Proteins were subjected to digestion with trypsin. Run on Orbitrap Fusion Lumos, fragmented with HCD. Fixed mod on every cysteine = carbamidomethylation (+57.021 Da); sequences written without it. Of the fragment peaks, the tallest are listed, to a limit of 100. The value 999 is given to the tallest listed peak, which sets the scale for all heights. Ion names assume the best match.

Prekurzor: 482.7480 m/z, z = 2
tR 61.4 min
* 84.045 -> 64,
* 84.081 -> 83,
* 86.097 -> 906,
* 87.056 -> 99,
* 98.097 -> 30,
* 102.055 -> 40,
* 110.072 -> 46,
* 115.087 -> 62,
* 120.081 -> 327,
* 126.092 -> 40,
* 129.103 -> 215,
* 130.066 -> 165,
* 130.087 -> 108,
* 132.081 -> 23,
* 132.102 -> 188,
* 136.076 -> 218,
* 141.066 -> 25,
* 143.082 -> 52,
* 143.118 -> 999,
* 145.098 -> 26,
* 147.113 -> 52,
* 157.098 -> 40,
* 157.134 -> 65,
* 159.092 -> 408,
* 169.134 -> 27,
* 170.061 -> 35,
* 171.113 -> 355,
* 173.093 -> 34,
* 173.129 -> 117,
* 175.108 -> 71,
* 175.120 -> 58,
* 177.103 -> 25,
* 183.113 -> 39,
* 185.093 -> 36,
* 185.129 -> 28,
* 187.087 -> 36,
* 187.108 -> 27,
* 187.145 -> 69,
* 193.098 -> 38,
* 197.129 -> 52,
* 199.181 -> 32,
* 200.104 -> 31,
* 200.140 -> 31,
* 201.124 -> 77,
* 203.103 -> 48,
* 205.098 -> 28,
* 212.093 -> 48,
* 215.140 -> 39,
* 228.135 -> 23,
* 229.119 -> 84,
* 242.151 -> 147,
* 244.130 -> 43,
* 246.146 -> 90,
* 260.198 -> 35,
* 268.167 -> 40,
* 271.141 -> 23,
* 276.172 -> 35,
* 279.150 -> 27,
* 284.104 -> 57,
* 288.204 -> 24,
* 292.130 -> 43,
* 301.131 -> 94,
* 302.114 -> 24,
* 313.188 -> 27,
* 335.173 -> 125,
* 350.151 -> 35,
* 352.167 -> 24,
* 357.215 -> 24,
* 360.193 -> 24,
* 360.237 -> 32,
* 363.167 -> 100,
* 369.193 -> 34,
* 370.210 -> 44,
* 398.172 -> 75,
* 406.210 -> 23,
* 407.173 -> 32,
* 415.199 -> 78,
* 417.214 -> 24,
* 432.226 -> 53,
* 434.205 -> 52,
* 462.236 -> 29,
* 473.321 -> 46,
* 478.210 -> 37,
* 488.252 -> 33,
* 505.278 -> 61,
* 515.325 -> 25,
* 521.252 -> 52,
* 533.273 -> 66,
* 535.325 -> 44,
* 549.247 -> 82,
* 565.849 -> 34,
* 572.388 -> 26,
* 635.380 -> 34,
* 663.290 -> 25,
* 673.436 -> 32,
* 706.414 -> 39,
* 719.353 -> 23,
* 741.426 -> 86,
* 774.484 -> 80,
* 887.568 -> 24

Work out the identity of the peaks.
y1 +L = 132.102; y2 +N = 246.146; y3 +W = 432.226; b2 +AV = 171.113; b3 +A = 242.151; b4 +A = 313.188; b5 +G = 370.210; b6 +Y = 533.273; b7 +W = 719.353; y2-H2O = 228.135; y2-NH3 = 229.119; y3-NH3 = 415.199; a2 = 143.118; a6 = 505.278; internal-AA-CO = 115.087; internal-AA = 143.082; internal-AAG = 200.104; internal-AGY = 292.130; internal-WN = 301.131; internal-YW = 350.151; internal-AAGY = 363.167; internal-GYW = 407.173; internal-AGYW = 478.210; immonium L/I = 86.097; immonium N = 87.056; immonium Y = 136.076; immonium W = 159.092

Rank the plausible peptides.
{"AVAAGYWNL": 0.99}

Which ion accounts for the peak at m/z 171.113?
The identity of the m/z 171.113 peak is b2: the first 2 residues (AV), charge 1+.

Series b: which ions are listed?
b2, b3, b4, b5, b6 and b7.

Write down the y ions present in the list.
y1, y2 and y3.

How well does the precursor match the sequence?
The calculated m/z equals 482.7480; accordingly, the error equals 0.0 ppm.